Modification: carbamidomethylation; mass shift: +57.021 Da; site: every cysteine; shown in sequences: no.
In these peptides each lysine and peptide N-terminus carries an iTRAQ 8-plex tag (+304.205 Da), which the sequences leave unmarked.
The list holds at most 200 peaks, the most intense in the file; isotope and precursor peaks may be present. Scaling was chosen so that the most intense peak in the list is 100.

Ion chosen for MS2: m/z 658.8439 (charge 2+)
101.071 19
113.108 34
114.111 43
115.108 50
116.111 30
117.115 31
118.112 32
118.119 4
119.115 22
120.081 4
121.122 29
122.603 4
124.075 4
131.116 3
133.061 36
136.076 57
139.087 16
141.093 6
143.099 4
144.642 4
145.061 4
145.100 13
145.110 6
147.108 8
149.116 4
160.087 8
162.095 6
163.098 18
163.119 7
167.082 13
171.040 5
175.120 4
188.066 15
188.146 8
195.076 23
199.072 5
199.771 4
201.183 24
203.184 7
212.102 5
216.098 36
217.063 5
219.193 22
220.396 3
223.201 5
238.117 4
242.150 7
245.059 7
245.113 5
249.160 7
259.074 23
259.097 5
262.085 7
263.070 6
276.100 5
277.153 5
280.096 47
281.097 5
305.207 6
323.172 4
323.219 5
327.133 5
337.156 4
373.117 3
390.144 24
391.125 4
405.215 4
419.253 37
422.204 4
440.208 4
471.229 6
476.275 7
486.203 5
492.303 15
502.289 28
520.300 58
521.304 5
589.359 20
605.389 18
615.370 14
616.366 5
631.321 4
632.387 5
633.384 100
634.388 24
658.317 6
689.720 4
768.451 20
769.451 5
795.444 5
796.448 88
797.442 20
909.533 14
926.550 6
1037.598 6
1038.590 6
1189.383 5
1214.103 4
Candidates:
1. NTLYLQM[Oxidation]N	99%
PTMs: oxidation on M7
Precursor mass error: -1.2 ppm
Share of listed intensity explained: 68%
Observed mass: 1315.673 Da
Peptide ends: one end was not made by the enzyme
Residues the ladder does not order: none
Interpreted peaks:
| m/z | ion |
|---|---|
| 101.071 | Q immonium |
| 113.108 | reporter ion |
| 114.111 | reporter ion |
| 115.108 | reporter ion |
| 116.111 | reporter ion |
| 117.115 | reporter ion |
| 118.112 | reporter ion |
| 118.119 | reporter ion |
| 119.115 | reporter ion |
| 121.122 | reporter ion |
| 133.061 | y1+ |
| 136.076 | Y immonium |
| 216.098 | y2-CH4SO+ |
| 242.150 | int(LQ) |
| 249.160 | int(LY-CO) |
| 262.085 | y2-H2O+ |
| 263.070 | y2-NH3+ |
| 276.100 | int(QM[Oxidation]) |
| 277.153 | int(LY) |
| 280.096 | y2+ |
| 281.097 | y2+ iso1 |
| 390.144 | y3-H2O+ |
| 391.125 | y3-NH3+ |
| 405.215 | int(YLQ) |
| 419.253 | b1+ |
| 492.303 | a2+ |
| 502.289 | b2-H2O+ |
| 520.300 | b2+ |
| 521.304 | b2+ iso1 |
| 605.389 | a3+ |
| 615.370 | b3-H2O+ |
| 633.384 | b3+ |
| 634.388 | b3+ iso1 |
| 768.451 | a4+ |
| 769.451 | a4+ iso1 |
| 796.448 | b4+ |
| 909.533 | b5+ |
| 1037.598 | b6+ |

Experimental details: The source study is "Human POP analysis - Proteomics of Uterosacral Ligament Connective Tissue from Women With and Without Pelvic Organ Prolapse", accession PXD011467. Sample source (organism): Homo sapiens. The study looks for proteins that differ in uterosacral ligament connective tissue between women with pelvic organ prolapse and control women. Tissue from four prolapse patients and four controls was labelled with iTRAQ, and the labelled samples were pooled and analysed together; candidates were checked by western blot. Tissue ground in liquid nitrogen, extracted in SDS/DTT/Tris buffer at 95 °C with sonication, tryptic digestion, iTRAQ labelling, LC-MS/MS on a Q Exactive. The sample: material: uterosacral ligament connective tissue. The enzyme used for digestion was trypsin. The mass spectrometer used for acquisition was Q Exactive.